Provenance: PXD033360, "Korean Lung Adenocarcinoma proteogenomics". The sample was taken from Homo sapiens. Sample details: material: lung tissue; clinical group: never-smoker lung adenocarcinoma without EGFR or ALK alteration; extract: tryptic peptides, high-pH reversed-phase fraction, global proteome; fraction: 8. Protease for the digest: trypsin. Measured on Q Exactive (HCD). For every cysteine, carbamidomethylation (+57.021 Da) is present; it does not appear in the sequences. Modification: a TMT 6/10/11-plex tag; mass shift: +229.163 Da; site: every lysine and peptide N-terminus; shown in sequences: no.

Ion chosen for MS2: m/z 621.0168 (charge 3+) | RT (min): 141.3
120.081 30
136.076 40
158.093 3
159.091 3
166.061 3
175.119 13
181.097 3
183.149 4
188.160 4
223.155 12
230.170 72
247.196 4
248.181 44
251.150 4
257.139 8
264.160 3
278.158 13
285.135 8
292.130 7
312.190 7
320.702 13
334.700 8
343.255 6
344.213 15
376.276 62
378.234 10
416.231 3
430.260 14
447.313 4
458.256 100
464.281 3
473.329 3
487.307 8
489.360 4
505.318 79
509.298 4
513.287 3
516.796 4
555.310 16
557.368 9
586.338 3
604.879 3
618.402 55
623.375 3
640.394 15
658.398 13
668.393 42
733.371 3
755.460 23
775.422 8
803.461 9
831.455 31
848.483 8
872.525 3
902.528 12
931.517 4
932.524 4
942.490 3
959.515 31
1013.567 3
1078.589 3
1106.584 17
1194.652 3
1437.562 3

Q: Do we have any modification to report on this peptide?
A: No, there is none to report.

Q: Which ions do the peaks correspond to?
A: 376.276 (y1 +K) | 505.318 (y2 +E) | 618.402 (y3 +I) | 755.460 (y4 +H) | 378.234 (y4++) | 902.528 (y5 +F) | 344.213 (b1 +N) | 458.256 (b2 +N) | 555.310 (b3 +P) | 668.393 (b4 +I) | 831.455 (b5 +Y) | 959.515 (b6 +Q) | 1106.584 (b7 +F) | 487.307 (y2-H2O) | 1013.567 (y6-NH3) | 942.490 (b6-NH3) | 430.260 (a2) | 640.394 (a4) | 803.461 (a5) | 931.517 (a6) | 1078.589 (a7) | 223.155 (int. HI-CO) | 251.150 (int. HI) | 257.139 (int. FH-CO) | 285.135 (int. FH) | 292.130 (int. YQ) | 120.081 (imm(F)) | 136.076 (imm(Y)) | 230.170 (tag ion) | 932.524 (a6 isotope)

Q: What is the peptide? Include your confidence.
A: NNPIYQFHIEK
ID confidence: almost certain

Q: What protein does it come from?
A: Calpain-7 (CAPN7, Q9Y6W3), residues 713 to 723.

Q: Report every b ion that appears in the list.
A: b1, b2, b3, b4, b5, b6 and b7.

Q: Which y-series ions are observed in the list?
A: y1, y2, y3, y4 and y5.